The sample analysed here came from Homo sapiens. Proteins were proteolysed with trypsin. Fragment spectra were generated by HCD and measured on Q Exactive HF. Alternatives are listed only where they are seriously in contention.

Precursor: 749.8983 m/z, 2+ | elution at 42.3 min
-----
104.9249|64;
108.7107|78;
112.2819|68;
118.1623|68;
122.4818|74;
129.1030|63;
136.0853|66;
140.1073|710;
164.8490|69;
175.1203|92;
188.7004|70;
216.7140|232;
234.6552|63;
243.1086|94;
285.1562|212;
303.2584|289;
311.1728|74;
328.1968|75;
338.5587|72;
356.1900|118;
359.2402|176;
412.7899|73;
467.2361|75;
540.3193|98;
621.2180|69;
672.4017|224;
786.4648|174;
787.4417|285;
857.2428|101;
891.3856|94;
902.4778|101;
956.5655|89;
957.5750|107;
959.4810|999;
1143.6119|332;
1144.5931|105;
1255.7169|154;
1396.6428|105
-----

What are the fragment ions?
175.1203 y1, 359.2402 y2, 672.4017 y5, 787.4417 y6, 959.4810 y8, 1143.6119 y9, 285.1562 b3, 356.1900 b4, 540.3193 b5, 328.1968 a4, 243.1086 internal GNA

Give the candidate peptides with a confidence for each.
1. IGNAK(prop)GDDALEK(prop)R - 90%

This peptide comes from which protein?
Phosphoserine aminotransferase (PSAT1, Q9Y617), residues 307 to 319.

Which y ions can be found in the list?
y1, y2, y5, y6, y8 and y9.

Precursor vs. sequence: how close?
Calculated m/z: 749.8966; error: +2.2 ppm.

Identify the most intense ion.
m/z 959.4810 = y8; the last 8 residues (GDDALEKR), charge 1+.